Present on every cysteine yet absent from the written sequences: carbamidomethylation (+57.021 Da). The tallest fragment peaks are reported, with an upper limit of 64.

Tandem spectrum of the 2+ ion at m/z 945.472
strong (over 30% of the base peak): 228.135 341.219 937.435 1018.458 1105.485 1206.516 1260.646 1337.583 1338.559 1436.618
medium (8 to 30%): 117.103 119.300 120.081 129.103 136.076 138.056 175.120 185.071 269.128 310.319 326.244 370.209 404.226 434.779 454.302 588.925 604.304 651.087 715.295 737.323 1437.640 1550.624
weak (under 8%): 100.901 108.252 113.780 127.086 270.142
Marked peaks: 175.12 y1 +R, 404.23 y3 +TQ, 604.30 y5 +AE, 1018.46 y9, 1105.49 y10 +S, 1337.58 y12 +MT, 228.14 b2 +VQ, 341.22 b3 +L, 454.30 b4 +L, 326.24 int(LLV)
Putative peptide: VQLLVMTSGQNDAETQR
P(correct): 99%
PTMs: none
Chemical formula: C77H132N24O29S
Theoretical neutral mass: 1888.9313 Da
Cleavages seen: 9 of 16
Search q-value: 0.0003
From protein: UDP-N-acetylglucosamine diphosphorylase (Tb11.02.0120, Q386Q8)
Organism: Trypanosoma brucei

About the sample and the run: The biological source of the sample is Trypanosoma brucei. Experimental condition: material: cells; time: bloodstream form. The proteins were cleaved with trypsin. Instrument used: Q Exactive. Fragment m/z values are singly charged equivalents where a charge could be assigned, and as recorded otherwise.